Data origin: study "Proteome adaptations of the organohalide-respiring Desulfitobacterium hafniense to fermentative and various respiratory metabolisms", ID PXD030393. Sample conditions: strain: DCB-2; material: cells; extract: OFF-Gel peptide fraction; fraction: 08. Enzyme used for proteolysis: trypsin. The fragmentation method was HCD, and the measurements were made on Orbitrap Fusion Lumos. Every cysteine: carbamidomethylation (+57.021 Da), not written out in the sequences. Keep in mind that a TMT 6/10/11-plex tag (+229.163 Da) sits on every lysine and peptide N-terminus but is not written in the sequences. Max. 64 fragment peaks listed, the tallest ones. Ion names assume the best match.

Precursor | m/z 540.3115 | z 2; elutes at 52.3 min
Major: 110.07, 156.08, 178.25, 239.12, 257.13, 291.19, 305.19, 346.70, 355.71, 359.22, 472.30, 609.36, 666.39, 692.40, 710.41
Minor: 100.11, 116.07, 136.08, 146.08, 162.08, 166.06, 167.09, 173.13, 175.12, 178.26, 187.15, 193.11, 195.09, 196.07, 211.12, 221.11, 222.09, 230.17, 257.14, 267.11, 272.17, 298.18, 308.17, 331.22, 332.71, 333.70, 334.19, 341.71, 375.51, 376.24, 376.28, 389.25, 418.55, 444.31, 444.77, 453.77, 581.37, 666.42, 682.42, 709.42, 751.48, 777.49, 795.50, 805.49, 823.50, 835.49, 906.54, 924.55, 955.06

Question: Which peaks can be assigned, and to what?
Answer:
ion	m/z
y(1) +H	156.08
y(2) +T	257.13
b(1) +E	359.22
b(2) +L	472.30
b(3) +H	609.36
b(4) +T	710.41
b(4)++	355.71
b(5) +I	823.50
b(6) +T	924.55
y(2)-H2O	239.12
b(4)-H2O	692.40
b(4)-H2O++	346.70
b(5)-H2O	805.49
b(6)-H2O	906.54
b(6)-H2O++	453.77
a(1)	331.22
a(2)	444.31
a(3)	581.37
a(4)	682.42
a(5)	795.50
imm. H	110.07
cleaved tag	230.17

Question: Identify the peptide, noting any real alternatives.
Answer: ELHTITH, 98%

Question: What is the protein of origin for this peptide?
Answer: DNA repair protein RecN (Dhaf_3483, B8FQ40), residues 334 to 340.